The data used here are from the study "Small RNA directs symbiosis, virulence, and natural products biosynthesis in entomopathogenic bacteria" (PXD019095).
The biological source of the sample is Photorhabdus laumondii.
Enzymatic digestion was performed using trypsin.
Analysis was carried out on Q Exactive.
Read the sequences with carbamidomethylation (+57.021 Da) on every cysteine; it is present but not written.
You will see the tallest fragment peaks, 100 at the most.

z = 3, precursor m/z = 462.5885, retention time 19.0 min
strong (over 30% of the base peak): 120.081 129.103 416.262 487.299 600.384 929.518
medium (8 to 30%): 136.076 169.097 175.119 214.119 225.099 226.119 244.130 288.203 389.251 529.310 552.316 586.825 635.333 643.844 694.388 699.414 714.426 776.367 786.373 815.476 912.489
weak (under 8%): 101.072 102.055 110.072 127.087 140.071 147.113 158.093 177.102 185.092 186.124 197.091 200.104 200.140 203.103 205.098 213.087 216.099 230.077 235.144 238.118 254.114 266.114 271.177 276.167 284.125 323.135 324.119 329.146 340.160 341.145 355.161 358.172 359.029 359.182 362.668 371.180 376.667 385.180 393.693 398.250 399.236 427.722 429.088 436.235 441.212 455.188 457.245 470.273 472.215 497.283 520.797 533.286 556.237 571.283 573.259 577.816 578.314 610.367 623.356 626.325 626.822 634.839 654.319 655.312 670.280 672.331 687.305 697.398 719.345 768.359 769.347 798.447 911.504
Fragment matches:
175.119 y1
288.203 y2
416.262 y3
487.299 y4
600.384 y5
714.426 y6
815.476 y7
929.518 y8
529.310 y9(2+)
586.825 y10(2+)
643.844 y11(2+)
214.119 b2
329.146 b3
457.245 b4
571.283 b5
672.331 b6
786.373 b7
393.693 b7(2+)
158.093 y1-NH3
271.177 y2-NH3
398.250 y3-H2O
399.236 y3-NH3
470.273 y4-NH3
697.398 y6-NH3
798.447 y7-NH3
911.504 y8-H2O
912.489 y8-NH3
520.797 y9-NH3(2+)
577.816 y10-H2O(2+)
578.314 y10-NH3(2+)
634.839 y11-H2O(2+)
635.333 y11-NH3(2+)
197.091 b2-NH3
654.319 b6-H2O
655.312 b6-NH3
768.359 b7-H2O
769.347 b7-NH3
385.180 b7-NH3(2+)
186.124 a2
200.104 int. AQ
216.099 int. NT
230.077 int. ND
244.130 int. DK
358.172 int. NDK
472.215 int. NDKN
101.072 Q immonium
Best candidate: VNDKNTNLAQLR [99%]
PTMs: none | Formula: C57H100N20O20 | Error: +1.0 ppm | Intensity explained: 61% | Cleavages seen: 11 of 11 | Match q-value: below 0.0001 | Precursor neutral mass: 1384.744 Da | Stretches of unproven order: none